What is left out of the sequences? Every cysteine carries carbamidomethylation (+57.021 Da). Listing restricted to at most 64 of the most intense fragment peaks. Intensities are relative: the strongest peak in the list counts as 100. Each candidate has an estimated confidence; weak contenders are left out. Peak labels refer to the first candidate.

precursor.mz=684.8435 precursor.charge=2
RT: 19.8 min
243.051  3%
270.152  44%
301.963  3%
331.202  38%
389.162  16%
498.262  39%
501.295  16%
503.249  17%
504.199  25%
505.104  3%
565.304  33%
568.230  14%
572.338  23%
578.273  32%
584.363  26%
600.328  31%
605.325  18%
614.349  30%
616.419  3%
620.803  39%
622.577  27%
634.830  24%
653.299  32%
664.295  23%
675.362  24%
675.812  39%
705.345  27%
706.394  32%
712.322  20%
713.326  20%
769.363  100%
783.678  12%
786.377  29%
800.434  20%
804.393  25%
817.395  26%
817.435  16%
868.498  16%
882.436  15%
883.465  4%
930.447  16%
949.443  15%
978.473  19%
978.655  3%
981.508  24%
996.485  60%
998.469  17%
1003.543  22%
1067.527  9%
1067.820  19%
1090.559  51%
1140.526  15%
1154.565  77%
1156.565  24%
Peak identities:
* 565.304 = y(5)
* 769.363 = y(7)
* 882.436 = y(8)
* 996.485 = y(9)
* 1067.527 = y(10)
* 1154.565 = y(11)
* 600.328 = b(6)
* 804.393 = b(8)
* 978.473 = y(9)-H2O
* 1090.559 = y(11)-CH4SO
* 786.377 = b(8)-H2O
* 572.338 = a(6)
Best candidate: TISANIGM(+15.99)LGTM(+15.99)K
Conf.: firm
Other candidates: none found
Formula: C56H101N15O20S2 | Precursor error: -4.7 ppm | Explained intensity: 35% | Backbone bonds with an ion: 6 of 12 | Measured neutral mass: 1367.672 Da | Residues whose order the peaks leave open: T1-I2, G7-M8, L9-K13

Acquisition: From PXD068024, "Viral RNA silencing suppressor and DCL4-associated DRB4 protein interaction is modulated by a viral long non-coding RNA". Organism: Nicotiana benthamiana. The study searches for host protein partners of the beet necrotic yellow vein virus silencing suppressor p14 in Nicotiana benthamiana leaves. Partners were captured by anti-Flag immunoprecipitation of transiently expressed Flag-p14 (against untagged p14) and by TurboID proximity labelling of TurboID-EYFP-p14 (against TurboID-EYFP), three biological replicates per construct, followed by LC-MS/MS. Agroinfiltrated leaves; biotin 200 µM for 6 h; RIPA lysis, desalting, streptavidin bead enrichment, on-bead trypsin digestion; nanoElute 2 with timsTOF Pro 2, DDA. Anti-Flag immunoprecipitation runs on Q Exactive Plus. The sample: material: leaf; treatment: TurboID-EYFP-p14 (bait); extract: streptavidin enrichment of biotinylated proteins; dose: 200 µM biotin; time: 40 h post-infiltration plus 6 h biotin; method: timsTOF Pro 2, DDA. Peptides were generated by digestion with trypsin.